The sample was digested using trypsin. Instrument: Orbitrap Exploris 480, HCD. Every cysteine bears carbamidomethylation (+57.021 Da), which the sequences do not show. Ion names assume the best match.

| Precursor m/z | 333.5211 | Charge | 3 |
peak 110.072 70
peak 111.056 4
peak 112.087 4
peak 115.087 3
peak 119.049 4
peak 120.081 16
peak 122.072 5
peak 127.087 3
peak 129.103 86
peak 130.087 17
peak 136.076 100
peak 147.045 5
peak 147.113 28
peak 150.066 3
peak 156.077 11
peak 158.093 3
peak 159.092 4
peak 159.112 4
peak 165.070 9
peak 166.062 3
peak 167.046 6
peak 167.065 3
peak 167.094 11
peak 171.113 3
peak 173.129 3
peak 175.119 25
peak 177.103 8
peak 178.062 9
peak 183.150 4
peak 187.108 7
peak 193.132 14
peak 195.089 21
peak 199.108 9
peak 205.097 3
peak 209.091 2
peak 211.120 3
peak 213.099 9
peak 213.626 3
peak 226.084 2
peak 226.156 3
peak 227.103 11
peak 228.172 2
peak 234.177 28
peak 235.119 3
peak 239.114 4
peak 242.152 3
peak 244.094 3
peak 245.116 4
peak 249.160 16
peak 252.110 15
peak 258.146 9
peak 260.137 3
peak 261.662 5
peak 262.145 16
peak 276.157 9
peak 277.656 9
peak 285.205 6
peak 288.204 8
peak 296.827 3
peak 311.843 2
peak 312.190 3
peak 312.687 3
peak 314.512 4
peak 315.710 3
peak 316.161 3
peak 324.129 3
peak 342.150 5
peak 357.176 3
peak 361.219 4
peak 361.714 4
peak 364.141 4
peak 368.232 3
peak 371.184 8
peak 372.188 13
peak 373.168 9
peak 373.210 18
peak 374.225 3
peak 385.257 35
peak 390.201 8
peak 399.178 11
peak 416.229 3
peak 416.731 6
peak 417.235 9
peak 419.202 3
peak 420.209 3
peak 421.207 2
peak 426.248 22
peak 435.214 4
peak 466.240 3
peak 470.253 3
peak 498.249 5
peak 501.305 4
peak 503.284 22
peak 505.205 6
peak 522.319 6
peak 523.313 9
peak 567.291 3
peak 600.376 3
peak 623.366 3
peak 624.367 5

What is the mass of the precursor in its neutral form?
With 1.00728 as the proton mass, (m/z − 1.00728) × 3 = 997.541 Da.

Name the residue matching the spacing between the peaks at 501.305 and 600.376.
A gap of 99.071 fits valine (V), residue mass 99.068.

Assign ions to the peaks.
147.113 = y1 +K, 276.157 = y2 +E, 373.210 = y3 +P, 187.108 = y3^2, 501.305 = y4 +K, 600.376 = y5 +V, 374.225 = y6^2 +F, 314.512 = y8^3 +HG, 195.089 = b2 +GH, 252.110 = b3 +G, 399.178 = b4 +F, 498.249 = b5 +V, 129.103 = y1-18, 130.087 = y1-17, 258.146 = y2-18, 242.152 = y4-18^2, 167.094 = a2, 371.184 = a4, 470.253 = a5, 110.072 = imm. H, 120.081 = imm. F

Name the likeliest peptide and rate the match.
GHGFVKPEK (prob. 0.90)